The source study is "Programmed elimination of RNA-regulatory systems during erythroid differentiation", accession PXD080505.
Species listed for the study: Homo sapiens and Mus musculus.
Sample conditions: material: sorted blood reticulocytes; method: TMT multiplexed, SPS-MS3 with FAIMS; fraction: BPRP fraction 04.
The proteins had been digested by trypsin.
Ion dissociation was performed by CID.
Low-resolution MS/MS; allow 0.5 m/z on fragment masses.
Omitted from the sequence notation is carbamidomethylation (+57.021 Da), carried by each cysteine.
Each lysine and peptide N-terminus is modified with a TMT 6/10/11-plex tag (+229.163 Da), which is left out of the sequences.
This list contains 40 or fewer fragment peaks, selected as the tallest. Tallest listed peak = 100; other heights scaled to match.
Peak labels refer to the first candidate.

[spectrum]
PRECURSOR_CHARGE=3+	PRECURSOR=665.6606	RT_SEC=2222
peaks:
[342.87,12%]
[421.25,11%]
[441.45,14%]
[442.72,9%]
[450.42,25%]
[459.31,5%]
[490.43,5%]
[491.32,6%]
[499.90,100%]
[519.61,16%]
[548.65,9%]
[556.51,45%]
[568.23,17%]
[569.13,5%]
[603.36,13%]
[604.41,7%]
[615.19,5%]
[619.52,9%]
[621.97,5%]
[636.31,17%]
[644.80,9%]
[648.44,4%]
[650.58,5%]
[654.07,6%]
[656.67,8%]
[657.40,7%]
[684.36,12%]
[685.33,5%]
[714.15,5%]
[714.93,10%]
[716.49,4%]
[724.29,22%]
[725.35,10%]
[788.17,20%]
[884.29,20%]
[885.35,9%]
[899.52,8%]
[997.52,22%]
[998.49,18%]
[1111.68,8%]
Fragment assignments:
342.87 b5++
421.25 y3
442.72 y7++
450.42 b7++
459.31 b3
490.43 y8-H2O++
499.90 b8++
548.65 y9++
556.51 b9++
568.23 y4
569.13 y4 iso1
636.31 b10++
656.67 y11++
684.36 b5
685.33 b5 iso1
724.29 y6
725.35 y6 iso1
788.17 b13++
884.29 y7
885.35 y7 iso1
899.52 b7
997.52 y8
1111.68 b9
Rank 1: TAGPQSQVLCGVM[Oxidation]MDR
Chance of being right: 0.85
Other contenders: TAGPQSQVLCGVMM[Oxidation]DR, probability 0.10
These differ only in where the modification sits.
Intensity explained: 74% | Protein: Alpha-adducin (Add1, Q9QYC0) | Position in protein: 516-531 | Species: Mus musculus | Observed mass: 1993.960 Da | Order taken from the database: T1-G3, P4-Q5, S6-Q7, G11-V12, M14-R16